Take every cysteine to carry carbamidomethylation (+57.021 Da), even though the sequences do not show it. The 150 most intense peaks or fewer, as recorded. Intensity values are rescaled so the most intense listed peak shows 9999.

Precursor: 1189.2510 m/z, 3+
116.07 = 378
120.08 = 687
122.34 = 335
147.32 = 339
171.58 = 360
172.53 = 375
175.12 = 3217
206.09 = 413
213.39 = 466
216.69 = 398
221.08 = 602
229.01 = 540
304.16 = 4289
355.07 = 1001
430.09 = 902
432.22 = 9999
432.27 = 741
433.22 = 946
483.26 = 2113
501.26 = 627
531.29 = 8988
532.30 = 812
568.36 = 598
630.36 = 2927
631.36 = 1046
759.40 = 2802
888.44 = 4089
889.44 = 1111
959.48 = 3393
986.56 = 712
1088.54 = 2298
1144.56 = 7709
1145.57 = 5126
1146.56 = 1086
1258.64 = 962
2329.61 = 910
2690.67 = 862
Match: ASGATILSTLANLEGEETFEAAMLGQAEEVVQER selected as M+1
Probability correct: 0.85
Close rivals: -
Chemical formula: C151H246N40O57S; Monoisotopic mass: 3563.7301 Da; Cleavages seen: 11 of 33; Protein: T-complex protein 1 subunit alpha (TCP1, P17987); Residues: 322-355; Protein's organism: Homo sapiens; Measured neutral mass: 3564.731 Da (M+1 peak)
Peak labels:
imm F	120.08
y(1)	175.12
y(2)	304.16
y(3)	432.22
y(3) isotope	433.22
b(6)-H2O	483.26
b(6)	501.26
y(4)	531.29
y(4) isotope	532.30
y(5)	630.36
y(5) isotope	631.36
y(6)	759.40
y(7)	888.44
y(7) isotope	889.44
y(8)	959.48
b(11)	986.56
y(10)	1144.56
y(10) isotope	1145.57

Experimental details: The sample was sourced from Homo sapiens. The peptides come from proteins digested with trypsin. The fragmentation method was HCD.